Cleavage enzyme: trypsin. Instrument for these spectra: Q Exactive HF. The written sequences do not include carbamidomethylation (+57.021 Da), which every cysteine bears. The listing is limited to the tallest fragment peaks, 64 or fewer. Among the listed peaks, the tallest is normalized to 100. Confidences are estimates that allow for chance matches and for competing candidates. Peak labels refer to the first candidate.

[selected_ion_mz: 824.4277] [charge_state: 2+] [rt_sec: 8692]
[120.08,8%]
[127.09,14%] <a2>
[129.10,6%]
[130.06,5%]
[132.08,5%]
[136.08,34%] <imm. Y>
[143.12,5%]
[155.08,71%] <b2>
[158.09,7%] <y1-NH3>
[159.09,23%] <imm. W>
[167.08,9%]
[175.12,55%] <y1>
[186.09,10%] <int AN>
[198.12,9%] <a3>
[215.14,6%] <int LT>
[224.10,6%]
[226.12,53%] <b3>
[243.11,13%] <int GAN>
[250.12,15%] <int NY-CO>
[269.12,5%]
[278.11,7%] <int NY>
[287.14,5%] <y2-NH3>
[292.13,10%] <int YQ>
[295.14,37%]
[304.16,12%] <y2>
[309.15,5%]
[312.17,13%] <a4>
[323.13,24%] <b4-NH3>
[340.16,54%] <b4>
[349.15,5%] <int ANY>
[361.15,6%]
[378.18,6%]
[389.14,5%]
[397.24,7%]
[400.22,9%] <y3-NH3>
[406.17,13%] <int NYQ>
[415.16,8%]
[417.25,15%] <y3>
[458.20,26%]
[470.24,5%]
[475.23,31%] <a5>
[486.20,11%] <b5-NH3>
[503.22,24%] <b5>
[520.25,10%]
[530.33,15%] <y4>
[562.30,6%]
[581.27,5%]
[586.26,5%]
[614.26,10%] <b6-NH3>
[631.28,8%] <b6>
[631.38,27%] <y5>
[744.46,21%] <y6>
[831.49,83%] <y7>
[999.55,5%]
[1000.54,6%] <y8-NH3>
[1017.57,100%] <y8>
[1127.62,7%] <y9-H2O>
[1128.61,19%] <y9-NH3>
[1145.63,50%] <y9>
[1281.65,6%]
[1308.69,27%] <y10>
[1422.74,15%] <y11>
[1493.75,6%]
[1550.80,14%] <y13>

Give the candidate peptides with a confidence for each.
PGANYQWSLTLLER, almost certain

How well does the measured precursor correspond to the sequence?
That is an error of -0.5 ppm, since the calculated m/z is 824.4281.

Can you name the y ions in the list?
y1, y2, y3, y4, y5, y6, y7, y8, y9, y10, y11 and y13.